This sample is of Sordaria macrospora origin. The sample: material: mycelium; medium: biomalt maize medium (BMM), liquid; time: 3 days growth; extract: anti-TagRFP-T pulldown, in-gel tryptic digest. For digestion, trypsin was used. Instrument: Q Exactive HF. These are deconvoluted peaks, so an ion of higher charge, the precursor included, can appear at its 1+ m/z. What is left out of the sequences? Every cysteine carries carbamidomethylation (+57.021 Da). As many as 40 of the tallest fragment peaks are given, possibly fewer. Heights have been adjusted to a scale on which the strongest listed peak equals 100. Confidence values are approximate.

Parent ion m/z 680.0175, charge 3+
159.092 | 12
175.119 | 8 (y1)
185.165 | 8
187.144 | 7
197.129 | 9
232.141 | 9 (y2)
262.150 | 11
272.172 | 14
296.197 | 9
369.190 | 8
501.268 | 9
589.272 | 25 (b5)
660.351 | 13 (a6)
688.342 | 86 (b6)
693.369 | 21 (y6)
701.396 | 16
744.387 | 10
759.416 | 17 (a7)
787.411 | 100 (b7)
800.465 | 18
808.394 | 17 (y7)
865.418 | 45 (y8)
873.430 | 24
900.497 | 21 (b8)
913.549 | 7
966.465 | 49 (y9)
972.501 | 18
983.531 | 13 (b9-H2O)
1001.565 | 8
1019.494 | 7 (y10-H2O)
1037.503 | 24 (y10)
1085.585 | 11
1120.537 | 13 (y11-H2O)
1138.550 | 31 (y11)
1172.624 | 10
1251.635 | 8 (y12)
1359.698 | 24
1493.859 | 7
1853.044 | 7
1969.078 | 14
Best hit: [Formyl]-RGEAFVVITATGDNTFVGR
ID confidence: favoured
Measured neutral mass: 2037.031 Da